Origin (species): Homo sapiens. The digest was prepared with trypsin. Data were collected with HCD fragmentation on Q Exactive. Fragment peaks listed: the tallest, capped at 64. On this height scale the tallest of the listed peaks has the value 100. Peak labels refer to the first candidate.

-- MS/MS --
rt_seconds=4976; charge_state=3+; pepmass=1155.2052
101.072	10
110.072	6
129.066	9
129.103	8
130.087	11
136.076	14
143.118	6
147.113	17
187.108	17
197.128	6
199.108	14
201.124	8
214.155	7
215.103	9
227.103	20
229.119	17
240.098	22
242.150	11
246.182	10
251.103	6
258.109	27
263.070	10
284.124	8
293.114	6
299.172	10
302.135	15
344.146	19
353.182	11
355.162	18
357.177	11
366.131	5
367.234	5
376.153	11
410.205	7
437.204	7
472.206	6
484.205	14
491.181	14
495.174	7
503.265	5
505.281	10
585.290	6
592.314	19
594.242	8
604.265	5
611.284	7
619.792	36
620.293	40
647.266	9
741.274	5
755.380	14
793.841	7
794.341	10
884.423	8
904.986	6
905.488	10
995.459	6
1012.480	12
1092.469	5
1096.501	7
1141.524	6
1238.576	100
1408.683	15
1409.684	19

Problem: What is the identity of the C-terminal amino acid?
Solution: K, lysine.

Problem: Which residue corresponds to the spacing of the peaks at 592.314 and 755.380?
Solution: A difference of 163.066 is observed; it matches tyrosine (Y), residue mass 163.063.

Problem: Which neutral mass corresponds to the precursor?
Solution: 3462.594 Da, where the mass equals 3 times (m/z − 1.00728).

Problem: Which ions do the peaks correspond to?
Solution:
147.11  y1 +K
246.18  y2 +V
505.28  y4 +C(+57.02)V
592.31  y5 +S
755.38  y6 +Y
884.42  y7 +E
1012.48  y8 +Q
1141.52  y9 +E
1238.58  y10 +P
619.79  y10++
1408.68  y12 +GI
187.11  b2 +VS
302.14  b3 +D
594.24  b5 +YE
741.27  b6 +M(+15.99)
1096.50  b8 +K(+114.04)L
793.84  b12++
129.10  y1-H2O
130.09  y1-NH3
995.46  y8-NH3
611.28  y10-NH3++
284.12  b3-H2O
199.11  internal PE-CO
201.12  internal DL-CO
214.16  internal QL-CO
215.10  internal DV
227.10  internal PE
229.12  internal DL
240.10  internal EQ-H2O
242.15  internal QL
251.10  internal YS
258.11  internal EQ
263.07  internal M(+15.99)D
293.11  internal YE
299.17  internal QLG
344.15  internal DLD
355.16  internal PEQ
357.18  internal VEQ
366.13  internal SDY
376.15  internal LM(+15.99)D
472.21  internal DVEQ
484.21  internal PEQE
491.18  internal M(+15.99)DLD
495.17  internal SDYE
503.27  internal M(+15.99)K(+114.04)L
647.27  internal PEQEY
101.07  imm. Q
136.08  imm. Y
620.29  y10++ M+1
794.34  b12++ M+1
1409.68  y12 M+1

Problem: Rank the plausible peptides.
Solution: VSDYEM(+15.99)K(+114.04)LM(+15.99)DLDVEQLGIPEQEYSC(+57.02)VVK (prob. 99%)